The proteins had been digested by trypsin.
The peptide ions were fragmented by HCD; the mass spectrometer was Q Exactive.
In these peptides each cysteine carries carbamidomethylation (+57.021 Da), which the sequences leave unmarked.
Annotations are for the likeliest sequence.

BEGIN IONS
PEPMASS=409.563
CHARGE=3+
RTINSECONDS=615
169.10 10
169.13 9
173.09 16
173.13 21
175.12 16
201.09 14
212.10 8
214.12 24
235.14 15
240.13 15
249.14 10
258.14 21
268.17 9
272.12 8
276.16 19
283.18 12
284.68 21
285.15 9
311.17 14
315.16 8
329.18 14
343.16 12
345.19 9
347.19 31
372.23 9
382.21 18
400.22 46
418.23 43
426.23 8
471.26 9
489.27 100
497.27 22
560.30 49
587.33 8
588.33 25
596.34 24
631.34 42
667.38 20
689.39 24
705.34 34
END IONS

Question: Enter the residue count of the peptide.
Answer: The peptide has 13 residues.

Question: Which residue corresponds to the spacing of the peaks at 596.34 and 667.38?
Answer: The distance between the peaks is 71.04, which fits the residue mass of alanine (A), 71.04.

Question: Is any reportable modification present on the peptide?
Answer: No, none.

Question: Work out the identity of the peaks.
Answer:
489.27 → y5
560.30 → y6
400.22 → y9^2+
418.23 → y4
631.34 → y7
347.19 → y3
596.34 → b6
214.12 → int(AAA)
258.14 → y2-18
667.38 → b7
276.16 → y2
382.21 → int(PAAAA)
173.09 → int(AE-28)
240.13 → int(APA)
201.09 → int(AE)
311.17 → int(APAA)
329.18 → y3-18
343.16 → int(AAAE)
169.10 → int(AP)
471.26 → y5-18
426.23 → int(EKAP)
272.12 → int(AAE)

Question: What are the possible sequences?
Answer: AVEKAPAAAAAEK
Chance of being right: 98%

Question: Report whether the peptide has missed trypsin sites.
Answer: Cleavage did not occur after K4; the total is 1.